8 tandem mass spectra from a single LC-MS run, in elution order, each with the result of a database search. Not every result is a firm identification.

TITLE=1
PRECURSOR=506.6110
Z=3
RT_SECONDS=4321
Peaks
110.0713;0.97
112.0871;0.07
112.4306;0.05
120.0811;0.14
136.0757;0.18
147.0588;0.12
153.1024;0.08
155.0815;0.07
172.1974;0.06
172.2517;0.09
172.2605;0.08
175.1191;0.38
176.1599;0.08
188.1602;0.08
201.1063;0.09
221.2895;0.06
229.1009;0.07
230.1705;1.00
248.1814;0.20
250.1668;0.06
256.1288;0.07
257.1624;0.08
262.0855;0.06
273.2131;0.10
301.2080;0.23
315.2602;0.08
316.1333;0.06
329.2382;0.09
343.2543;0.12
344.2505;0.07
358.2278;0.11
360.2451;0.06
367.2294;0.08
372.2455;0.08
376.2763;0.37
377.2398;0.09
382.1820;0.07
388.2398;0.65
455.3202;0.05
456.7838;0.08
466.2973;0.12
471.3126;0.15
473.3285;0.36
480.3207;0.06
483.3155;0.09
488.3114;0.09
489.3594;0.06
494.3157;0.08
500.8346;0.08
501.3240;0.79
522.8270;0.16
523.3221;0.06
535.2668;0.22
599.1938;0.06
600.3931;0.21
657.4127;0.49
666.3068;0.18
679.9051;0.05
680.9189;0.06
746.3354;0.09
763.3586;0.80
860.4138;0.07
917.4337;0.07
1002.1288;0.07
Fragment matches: 175.1191 -> y1 +R; 535.2668 -> y4 +SC[+71.0371]V; 666.3068 -> y5 +M; 763.3586 -> y6 +P; 382.1820 -> y6²⁺; 860.4138 -> y7 +P; 917.4337 -> y8 +G; 301.2080 -> b1 +[+229.1629]-A; 388.2398 -> b2 +S; 501.3240 -> b3 +I; 600.3931 -> b4 +V; 657.4127 -> b5 +G; 257.1624 -> y2-NH3; 746.3354 -> y6-NH3; 483.3155 -> b3-H2O; 273.2131 -> a1; 360.2451 -> a2; 473.3285 -> a3; 155.0815 -> internal GP; 201.1063 -> internal PM-CO; 229.1009 -> internal PM; 262.0855 -> internal SC[+71.0371]; 316.1333 -> internal PMS; 112.0871 -> R-NH3 immonium; 230.1705 -> intact tag
Proposed peptides:
1. [+229.1629]-ASIVGPPMSC[+71.0371]VR at M+1 [highly likely, 90%]

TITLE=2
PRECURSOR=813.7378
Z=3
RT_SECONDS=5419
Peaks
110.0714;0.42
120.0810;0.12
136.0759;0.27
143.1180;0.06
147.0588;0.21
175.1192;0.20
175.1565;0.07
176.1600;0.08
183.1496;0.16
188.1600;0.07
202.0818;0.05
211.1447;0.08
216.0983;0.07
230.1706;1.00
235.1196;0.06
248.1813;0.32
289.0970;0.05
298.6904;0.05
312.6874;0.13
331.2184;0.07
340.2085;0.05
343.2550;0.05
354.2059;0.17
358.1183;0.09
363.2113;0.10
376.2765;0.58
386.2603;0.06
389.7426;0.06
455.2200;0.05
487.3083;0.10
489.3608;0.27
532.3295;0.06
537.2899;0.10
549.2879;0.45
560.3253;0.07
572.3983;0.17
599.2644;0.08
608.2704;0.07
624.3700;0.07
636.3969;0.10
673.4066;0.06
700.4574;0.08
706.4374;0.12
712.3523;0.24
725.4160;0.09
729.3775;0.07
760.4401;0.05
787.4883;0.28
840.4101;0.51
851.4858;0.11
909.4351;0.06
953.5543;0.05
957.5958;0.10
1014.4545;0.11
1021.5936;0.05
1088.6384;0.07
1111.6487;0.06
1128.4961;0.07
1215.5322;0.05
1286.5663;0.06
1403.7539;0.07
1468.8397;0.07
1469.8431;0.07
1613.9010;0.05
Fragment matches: 376.2765 -> y1 +K[+229.1629]; 489.3608 -> y2 +L; 636.3969 -> y3 +M[+15.9949]; 851.4858 -> y5 +SQ; 1021.5936 -> y7 +GI; 549.2879 -> b3 +[+229.1629]-FGD; 712.3523 -> b4 +Y; 840.4101 -> b5 +Q; 1014.4545 -> b6 +C[+71.0371]; 1128.4961 -> b7 +N; 1215.5322 -> b8 +S; 1286.5663 -> b9 +A; 572.3983 -> y3-CH4SO; 700.4574 -> y4-CH4SO; 787.4883 -> y5-CH4SO; 957.5958 -> y7-CH4SO; 1088.6384 -> y8-CH4SO; 120.0810 -> F immonium; 136.0759 -> Y immonium; 230.1706 -> intact tag
Proposed peptides:
1. [+229.1629]-FGDYQC[+71.0371]NSAMGISQM[+15.9949]LK[+229.1629] at M+1 [highly likely, 90%]

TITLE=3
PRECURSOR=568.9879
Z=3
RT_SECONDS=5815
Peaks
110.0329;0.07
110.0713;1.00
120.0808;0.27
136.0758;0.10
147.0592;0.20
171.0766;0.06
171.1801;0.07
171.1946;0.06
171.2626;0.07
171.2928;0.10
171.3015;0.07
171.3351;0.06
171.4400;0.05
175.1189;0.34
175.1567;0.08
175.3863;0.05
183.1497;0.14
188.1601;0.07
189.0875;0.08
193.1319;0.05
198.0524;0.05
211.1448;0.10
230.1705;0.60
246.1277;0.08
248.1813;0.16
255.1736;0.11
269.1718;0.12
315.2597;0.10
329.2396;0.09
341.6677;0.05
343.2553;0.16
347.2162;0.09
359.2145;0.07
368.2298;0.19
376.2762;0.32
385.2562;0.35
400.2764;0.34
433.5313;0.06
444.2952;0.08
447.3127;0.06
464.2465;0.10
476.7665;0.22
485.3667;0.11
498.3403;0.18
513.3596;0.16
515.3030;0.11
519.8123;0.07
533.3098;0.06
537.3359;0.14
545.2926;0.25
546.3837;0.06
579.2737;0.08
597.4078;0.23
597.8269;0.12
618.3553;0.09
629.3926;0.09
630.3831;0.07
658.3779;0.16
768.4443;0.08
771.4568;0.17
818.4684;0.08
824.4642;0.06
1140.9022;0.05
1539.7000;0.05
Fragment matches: 175.1189 -> y1 +R; 385.2562 -> y3 +PL; 193.1319 -> y3²⁺; 498.3403 -> y4 +I; 597.4078 -> y5 +V; 771.4568 -> y6 +C[+71.0371]; 343.2553 -> b1 +[+229.1629]-L; 400.2764 -> b2 +G; 513.3596 -> b3 +I; 368.2298 -> y3-NH3; 768.4443 -> b6-CH4SO; 315.2597 -> a1; 485.3667 -> a3; 230.1705 -> intact tag
Proposed peptides:
1. [+229.1629]-LGIGM[+15.9949]DTC[+71.0371]VIPLR at M+1 [highly likely, 90%]

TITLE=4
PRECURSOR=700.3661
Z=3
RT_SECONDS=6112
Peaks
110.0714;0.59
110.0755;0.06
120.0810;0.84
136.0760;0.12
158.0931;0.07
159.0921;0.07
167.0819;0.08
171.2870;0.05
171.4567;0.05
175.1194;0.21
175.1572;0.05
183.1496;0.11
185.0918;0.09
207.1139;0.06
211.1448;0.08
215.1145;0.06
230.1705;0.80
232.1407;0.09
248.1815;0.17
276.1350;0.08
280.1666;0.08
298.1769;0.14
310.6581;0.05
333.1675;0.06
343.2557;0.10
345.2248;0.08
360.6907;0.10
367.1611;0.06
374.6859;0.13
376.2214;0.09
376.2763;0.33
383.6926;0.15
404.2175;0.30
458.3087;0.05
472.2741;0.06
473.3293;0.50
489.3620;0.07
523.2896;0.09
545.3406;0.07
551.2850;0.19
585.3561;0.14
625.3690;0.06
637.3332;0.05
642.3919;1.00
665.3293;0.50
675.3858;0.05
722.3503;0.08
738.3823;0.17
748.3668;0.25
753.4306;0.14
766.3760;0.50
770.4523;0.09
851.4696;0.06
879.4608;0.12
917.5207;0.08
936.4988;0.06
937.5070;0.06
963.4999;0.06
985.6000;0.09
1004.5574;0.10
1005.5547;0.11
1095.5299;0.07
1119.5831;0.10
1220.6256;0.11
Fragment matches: 175.1194 -> y1 +R; 232.1407 -> y2 +G; 345.2248 -> y3 +L; 458.3087 -> y4 +L; 545.3406 -> y5 +S; 642.3919 -> y6 +P; 770.4523 -> y7 +Q; 917.5207 -> y8 +F; 1004.5574 -> y9 +S; 1119.5831 -> y10 +N[+0.9840]; 1220.6256 -> y11 +T; 404.2175 -> b1 +[+229.1629]-C[+71.0371]; 551.2850 -> b2 +F; 665.3293 -> b3 +N; 766.3760 -> b4 +T; 879.4608 -> b5 +L; 1095.5299 -> b7 +TN[+0.9840]; 158.0931 -> y1-NH3; 215.1145 -> y2-NH3; 625.3690 -> y6-NH3; 753.4306 -> y7-NH3; 748.3668 -> b4-H2O; 376.2214 -> a1; 523.2896 -> a2; 637.3332 -> a3; 738.3823 -> a4; 851.4696 -> a5; 167.0819 -> internal PS-H2O; 185.0918 -> internal PS; 276.1350 -> internal FQ; 280.1666 -> internal PSL-H2O; 298.1769 -> internal PSL; 120.0810 -> F immonium; 230.1705 -> intact tag; 1005.5547 -> y9 isotope
Proposed peptides:
1. [+229.1629]-C[+71.0371]FNTLTN[+0.9840]SFQPSLLGR [highly likely, 90%]

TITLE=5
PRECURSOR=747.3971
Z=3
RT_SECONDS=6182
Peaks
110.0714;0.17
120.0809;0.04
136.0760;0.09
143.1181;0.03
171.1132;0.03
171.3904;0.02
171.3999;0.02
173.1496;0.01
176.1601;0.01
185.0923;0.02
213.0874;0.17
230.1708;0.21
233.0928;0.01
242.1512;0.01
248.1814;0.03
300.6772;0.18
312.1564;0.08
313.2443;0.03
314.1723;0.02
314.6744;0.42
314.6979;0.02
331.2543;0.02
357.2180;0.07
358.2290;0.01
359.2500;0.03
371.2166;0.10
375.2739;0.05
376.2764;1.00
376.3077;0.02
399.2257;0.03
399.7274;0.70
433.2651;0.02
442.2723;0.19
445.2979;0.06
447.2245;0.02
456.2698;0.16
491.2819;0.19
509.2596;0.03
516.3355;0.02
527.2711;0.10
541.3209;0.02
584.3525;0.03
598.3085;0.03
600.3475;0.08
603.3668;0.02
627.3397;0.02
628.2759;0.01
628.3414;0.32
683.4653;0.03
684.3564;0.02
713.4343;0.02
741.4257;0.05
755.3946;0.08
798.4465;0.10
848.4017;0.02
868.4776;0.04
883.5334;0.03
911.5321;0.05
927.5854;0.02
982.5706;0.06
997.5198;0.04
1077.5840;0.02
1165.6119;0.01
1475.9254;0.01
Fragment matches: 376.2764 -> y1 +K[+229.1629]; 527.2711 -> y2 +C[+47.9847]; 598.3085 -> y3 +A; 848.4017 -> y5 +YS; 491.2819 -> b3 +[+229.1629]-GFG; 628.3414 -> b4 +H; 314.6744 -> b4²⁺; 741.4257 -> b5 +I; 371.2166 -> b5²⁺; 798.4465 -> b6 +G; 399.7274 -> b6²⁺; 911.5321 -> b7 +I; 456.2698 -> b7²⁺; 982.5706 -> b8 +A; 541.3209 -> b9²⁺ +V; 359.2500 -> y1-NH3; 509.2596 -> y2-H2O; 600.3475 -> a4; 713.4343 -> a5; 883.5334 -> a7; 143.1181 -> internal IG-CO; 171.1132 -> internal IG; 185.0923 -> internal PD-CO; 213.0874 -> internal PD; 242.1512 -> internal GIA; 312.1564 -> internal VPD; 110.0714 -> H immonium; 120.0809 -> F immonium; 136.0760 -> Y immonium; 230.1708 -> intact tag
Proposed peptides:
1. [+229.1629]-GFGHIGIAVPDVYSAC[+47.9847]K[+229.1629] [about even, 40%]

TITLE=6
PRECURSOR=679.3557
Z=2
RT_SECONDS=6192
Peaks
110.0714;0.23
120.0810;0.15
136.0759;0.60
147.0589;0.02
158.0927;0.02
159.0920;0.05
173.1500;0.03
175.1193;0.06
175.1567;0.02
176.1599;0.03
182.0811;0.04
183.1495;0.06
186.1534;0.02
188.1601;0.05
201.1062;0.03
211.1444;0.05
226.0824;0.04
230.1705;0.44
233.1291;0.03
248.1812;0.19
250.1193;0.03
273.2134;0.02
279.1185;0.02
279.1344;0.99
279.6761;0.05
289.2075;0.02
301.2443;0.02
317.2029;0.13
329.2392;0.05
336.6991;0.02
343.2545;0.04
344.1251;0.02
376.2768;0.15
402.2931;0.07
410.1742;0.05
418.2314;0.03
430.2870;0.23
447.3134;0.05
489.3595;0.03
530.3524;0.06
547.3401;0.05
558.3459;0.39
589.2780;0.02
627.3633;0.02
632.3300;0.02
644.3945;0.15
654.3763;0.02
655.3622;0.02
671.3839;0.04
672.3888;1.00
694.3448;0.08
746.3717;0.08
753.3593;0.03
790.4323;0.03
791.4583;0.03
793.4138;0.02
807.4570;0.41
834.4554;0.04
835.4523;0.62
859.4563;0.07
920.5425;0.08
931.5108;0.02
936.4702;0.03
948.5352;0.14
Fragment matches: 182.0811 -> y1 +Y; 279.1344 -> y2 +P; 410.1742 -> y3 +M; 317.2029 -> b1 +[TMT6plex]-S; 430.2870 -> b2 +L; 558.3459 -> b3 +Q; 672.3888 -> b4 +N; 835.4523 -> b5 +Y; 948.5352 -> b6 +I; 654.3763 -> b4-H2O; 655.3622 -> b4-NH3; 931.5108 -> b6-NH3; 289.2075 -> a1; 402.2931 -> a2; 530.3524 -> a3; 644.3945 -> a4; 807.4570 -> a5; 920.5425 -> a6; 136.0759 -> Y immonium; 230.1705 -> intact tag
Proposed peptides:
1. [TMT6plex]-SLQNYIMPY [almost certain, 99%]
PTMs: a TMT 6/10/11-plex tag on the N-terminus
Calculated monoisotopic mass: 1356.6951 Da
Cleavages seen: 8 of 8

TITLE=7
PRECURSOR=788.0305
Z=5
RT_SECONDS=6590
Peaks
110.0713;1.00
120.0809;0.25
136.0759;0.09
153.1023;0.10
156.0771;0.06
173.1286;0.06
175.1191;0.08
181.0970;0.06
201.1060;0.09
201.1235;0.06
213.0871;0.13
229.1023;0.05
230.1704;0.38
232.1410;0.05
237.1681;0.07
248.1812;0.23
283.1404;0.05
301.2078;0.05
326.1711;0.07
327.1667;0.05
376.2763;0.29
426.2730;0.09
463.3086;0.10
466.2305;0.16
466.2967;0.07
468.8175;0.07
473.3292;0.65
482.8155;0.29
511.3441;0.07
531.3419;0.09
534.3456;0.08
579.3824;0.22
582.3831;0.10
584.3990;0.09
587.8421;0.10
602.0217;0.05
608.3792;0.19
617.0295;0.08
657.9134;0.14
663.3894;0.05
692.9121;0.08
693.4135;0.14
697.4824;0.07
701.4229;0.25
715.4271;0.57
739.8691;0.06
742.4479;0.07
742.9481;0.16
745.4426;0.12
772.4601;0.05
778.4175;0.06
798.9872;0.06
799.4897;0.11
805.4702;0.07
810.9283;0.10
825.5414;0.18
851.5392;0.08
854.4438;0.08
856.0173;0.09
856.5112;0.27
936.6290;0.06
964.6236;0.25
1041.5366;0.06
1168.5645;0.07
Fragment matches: 376.2763 -> y1 +K[TMT6plex]; 473.3292 -> y2 +P; 237.1681 -> y2²⁺; 701.4229 -> y4 +PM; 772.4601 -> y5 +A; 810.9283 -> y13²⁺; 854.4438 -> y14²⁺ +S; 1041.5366 -> y18²⁺; 851.5392 -> b3 +[TMT6plex]-K[TMT6plex]YT; 426.2730 -> b3²⁺; 964.6236 -> b4 +L; 482.8155 -> b4²⁺; 531.3419 -> b5²⁺ +P; 608.3792 -> b7²⁺ +PG; 657.9134 -> b8²⁺ +V; 715.4271 -> b9²⁺ +D; 805.4702 -> b11-H2O²⁺; 936.6290 -> a4; 327.1667 -> internal PTQ; 466.2305 -> internal PPGVD; 136.0759 -> Y immonium; 230.1704 -> intact tag
Proposed peptides:
1. [TMT6plex]-K[TMT6plex]YTLPPGVDPTQVSSSLSPEGTLTVEAPMPK[TMT6plex] + a sodium ion in place of a proton (+21.982 Da) (site open) [about even, 40%]

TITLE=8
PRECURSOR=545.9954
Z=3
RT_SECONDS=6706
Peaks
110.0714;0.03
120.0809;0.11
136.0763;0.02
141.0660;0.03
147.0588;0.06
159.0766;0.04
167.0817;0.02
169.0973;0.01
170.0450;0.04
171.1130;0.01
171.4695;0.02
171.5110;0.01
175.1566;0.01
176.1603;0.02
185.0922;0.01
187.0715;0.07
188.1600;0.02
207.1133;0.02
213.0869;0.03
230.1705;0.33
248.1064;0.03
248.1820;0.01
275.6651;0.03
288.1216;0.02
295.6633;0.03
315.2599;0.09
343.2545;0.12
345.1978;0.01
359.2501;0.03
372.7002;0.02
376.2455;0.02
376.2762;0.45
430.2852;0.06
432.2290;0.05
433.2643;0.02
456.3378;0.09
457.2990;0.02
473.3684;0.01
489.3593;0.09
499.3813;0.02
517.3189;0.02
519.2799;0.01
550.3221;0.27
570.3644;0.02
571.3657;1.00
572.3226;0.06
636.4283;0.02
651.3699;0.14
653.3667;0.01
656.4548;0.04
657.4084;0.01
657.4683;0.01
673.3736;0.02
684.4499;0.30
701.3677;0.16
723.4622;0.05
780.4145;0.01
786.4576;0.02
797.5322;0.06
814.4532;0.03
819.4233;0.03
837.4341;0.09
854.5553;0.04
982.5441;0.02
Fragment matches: 376.2762 -> y1 +K[+229.1629]; 550.3221 -> y2 +C[+71.0371]; 275.6651 -> y2²⁺; 651.3699 -> y3 +T; 780.4145 -> y4 +E; 837.4341 -> y5 +G; 343.2545 -> b1 +[+229.1629]-I; 456.3378 -> b2 +L; 571.3657 -> b3 +D; 684.4499 -> b4 +I; 797.5322 -> b5 +L; 854.5553 -> b6 +G; 359.2501 -> y1-NH3; 819.4233 -> y5-H2O; 315.2599 -> a1; 656.4548 -> a4; 159.0766 -> internal GE-CO; 171.1130 -> internal LG; 187.0715 -> internal GE; 288.1216 -> internal GET; 230.1705 -> intact tag
Proposed peptides:
1. [+229.1629]-ILDILGETC[+71.0371]K[+229.1629] at M+2 [highly likely, 90%]

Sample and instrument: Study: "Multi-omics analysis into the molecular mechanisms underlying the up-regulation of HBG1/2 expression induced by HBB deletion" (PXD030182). The sample was sourced from Homo sapiens. The sample: strain: HUDEP2; material: cells; mixed conditions: wild type and HBB knockout. Digestion enzyme: trypsin. Instrument: LTQ Orbitrap, HCD.